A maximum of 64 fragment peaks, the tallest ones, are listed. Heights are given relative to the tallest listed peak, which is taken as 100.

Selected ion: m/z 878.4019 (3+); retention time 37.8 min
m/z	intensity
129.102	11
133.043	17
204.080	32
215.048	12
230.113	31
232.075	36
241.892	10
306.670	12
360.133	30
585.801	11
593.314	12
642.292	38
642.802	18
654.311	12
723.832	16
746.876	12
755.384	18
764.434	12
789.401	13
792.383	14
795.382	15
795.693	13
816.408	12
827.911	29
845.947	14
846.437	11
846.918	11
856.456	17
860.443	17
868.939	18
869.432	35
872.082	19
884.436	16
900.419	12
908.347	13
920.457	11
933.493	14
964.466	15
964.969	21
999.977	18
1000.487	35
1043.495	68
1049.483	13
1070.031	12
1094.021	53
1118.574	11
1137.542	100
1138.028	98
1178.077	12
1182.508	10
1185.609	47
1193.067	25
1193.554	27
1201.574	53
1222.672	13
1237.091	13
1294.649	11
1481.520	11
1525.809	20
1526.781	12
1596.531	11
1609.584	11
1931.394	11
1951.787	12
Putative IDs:
- C(+57.02)AQSTSAC(+57.02)LGVRIC(+57.02)GMQVYQTDK	0.90
Modifications: carbamidomethylation on C1, carbamidomethylation on C8 and carbamidomethylation on C14 | Monoisotopic mass: 2632.1866 Da | Share of listed intensity explained: 40% | Measured neutral mass: 2632.184 Da | Order taken from the database: G10-V18, Y19-K23
Labelled peaks: y1-18 = 129.102, a1 = 133.043, a2 = 204.080, b2 = 232.075, b3 = 360.133, y5 = 654.311, y14^2 = 827.911, y15^2 = 884.436, y16^2 = 964.466, y16^2 iso1 = 964.969, y17^2 = 999.977, y18^2 = 1043.495, y19^2 = 1094.021, y20^2 = 1137.542, y21-17^2 = 1193.067, y21^2 = 1201.574, y22^2 = 1237.091

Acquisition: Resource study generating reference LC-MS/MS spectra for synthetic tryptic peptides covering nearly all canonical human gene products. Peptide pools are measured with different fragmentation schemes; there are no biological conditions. Recorded for this sample: run type: standard. Dissociation method: HCD. Origin: chemical peptide synthesis.